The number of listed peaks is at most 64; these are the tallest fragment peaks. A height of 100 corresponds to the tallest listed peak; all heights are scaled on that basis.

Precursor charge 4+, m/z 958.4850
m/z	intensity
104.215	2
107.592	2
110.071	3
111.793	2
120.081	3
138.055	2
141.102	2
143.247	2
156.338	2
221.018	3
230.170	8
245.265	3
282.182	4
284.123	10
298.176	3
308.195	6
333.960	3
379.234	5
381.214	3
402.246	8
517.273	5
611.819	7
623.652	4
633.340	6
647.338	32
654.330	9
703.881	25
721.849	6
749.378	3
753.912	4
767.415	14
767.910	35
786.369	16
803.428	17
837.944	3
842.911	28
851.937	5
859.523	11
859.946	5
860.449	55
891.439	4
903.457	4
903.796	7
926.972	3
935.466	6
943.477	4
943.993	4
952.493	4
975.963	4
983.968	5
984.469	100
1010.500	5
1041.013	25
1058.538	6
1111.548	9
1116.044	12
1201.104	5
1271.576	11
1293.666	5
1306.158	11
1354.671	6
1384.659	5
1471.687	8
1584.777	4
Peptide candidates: {"(tmt)-C(cam)K(tmt)DIC(cam)SALQANPSLTELSLC(cam)TNELHDAGVR": "secure"}
Formula: C154[13C]8H270N44[15N]2O54S3; Mass error: -1.5 ppm; Explained intensity: 45%; Cleavages seen: 17 of 29; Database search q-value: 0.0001; Source protein: Ribonuclease inhibitor (RNH1, A0ABI7W5Q9); Observed mass: 3829.911 Da; Order not shown by the fragments: C1-S6, P12-S13, L14-E16, N22-E23, A27-R30
Interpreted peaks:
860.449: b11^2
767.910: b9^2
647.338: b7^2
703.881: b8^2
803.428: b10^2
767.415: y7
1271.576: y11
1111.548: y10
654.330: y6
230.170: intact tag
1471.687: y13
402.246: y4
611.819: b6^2
1384.659: y12
1010.500: y9
1293.666: b7
517.273: y5
851.937: b11-NH3^2
1584.777: y14
943.477: b13-H2O^2
952.493: b13^2
110.071: H immonium
298.176: internal-PSL

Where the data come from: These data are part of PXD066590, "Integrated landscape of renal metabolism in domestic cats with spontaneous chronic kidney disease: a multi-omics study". Organism: Felis catus. Recorded for this sample: material: kidney medulla. The digestion used trypsin. Instrument for these spectra: Orbitrap Fusion Lumos.